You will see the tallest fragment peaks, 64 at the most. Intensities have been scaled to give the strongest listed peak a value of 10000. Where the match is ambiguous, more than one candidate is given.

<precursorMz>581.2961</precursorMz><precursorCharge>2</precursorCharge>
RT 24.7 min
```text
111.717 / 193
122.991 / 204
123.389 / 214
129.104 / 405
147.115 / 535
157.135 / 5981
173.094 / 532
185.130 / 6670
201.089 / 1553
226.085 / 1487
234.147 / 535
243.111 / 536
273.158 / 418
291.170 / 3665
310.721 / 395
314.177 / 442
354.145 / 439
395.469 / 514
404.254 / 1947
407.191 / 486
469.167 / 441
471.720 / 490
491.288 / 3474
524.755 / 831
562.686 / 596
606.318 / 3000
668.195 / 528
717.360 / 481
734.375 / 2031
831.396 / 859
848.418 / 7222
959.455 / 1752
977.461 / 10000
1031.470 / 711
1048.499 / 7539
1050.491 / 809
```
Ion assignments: 147.115 y1+ | 234.147 y2+ | 291.170 y3+ | 404.254 y4+ | 491.288 y5+ | 606.318 y6+ | 734.375 y7+ | 848.418 y8+ | 977.461 y9+ | 1048.499 y10+ | 524.755 y10++ | 185.130 b2+ | 314.177 b3+ | 129.104 y1-H2O+ | 273.158 y3-H2O+ | 831.396 y8-NH3+ | 959.455 y9-H2O+ | 1031.470 y10-NH3+ | 157.135 a2+ | 173.094 int. AE-CO | 201.089 int. AE | 243.111 int. NQ
Hits: {"IAENQDSLGSK": 0.99}
Modifications: none
Calculated mass: 1160.5673 Da
Protein's organism: Homo sapiens
Measured neutral mass: 1160.578 Da

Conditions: The analysed material came from Homo sapiens. Method used for fragmentation: HCD.